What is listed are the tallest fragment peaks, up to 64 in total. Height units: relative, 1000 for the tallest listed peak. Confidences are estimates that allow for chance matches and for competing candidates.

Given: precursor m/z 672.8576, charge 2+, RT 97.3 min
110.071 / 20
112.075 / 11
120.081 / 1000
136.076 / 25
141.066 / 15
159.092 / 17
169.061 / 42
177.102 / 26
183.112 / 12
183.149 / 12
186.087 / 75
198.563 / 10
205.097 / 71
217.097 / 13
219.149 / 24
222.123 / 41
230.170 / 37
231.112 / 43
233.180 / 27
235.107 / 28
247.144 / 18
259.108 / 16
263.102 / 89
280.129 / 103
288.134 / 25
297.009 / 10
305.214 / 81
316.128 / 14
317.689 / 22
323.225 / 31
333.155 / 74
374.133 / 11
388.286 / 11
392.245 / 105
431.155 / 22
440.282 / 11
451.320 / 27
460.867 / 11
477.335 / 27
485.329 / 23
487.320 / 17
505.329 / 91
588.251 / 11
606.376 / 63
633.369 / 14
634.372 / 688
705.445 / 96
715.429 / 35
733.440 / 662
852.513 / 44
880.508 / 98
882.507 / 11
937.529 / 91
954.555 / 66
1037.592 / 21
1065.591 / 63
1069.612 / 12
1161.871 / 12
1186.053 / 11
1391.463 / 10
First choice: [TMTpro]-SIEVFGQFN
Estimated probability: 99%
Modifications: a TMTpro tag on the N-terminus | Mass error: -2.9 ppm | Share of listed intensity explained: 83% | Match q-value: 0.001 | Protein's organism: Homo sapiens | Cleavage: one end was not made by the enzyme | Order taken from the database: F8-N9
What each peak is: 280.129 = y2+ +FN, 392.245 = b1+ +[TMTpro]-S, 505.329 = b2+ +I, 634.372 = b3+ +E, 733.440 = b4+ +V, 880.508 = b5+ +F, 937.529 = b6+ +G, 1065.591 = b7+ +Q, 263.102 = y2-NH3+, 487.320 = b2-H2O+, 715.429 = b4-H2O+, 477.335 = a2+, 606.376 = a3+, 705.445 = a4+, 852.513 = a5+, 1037.592 = a7+, 177.102 = int. FG-CO, 186.087 = int. GQ, 205.097 = int. FG, 219.149 = int. VF-CO, 247.144 = int. VF, 333.155 = int. FGQ, 120.081 = immonium F, 305.214 = cleaved tag

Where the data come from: Sample origin: Homo sapiens. Digest: trypsin. Instrument: Orbitrap Exploris 480 (fragmentation by HCD).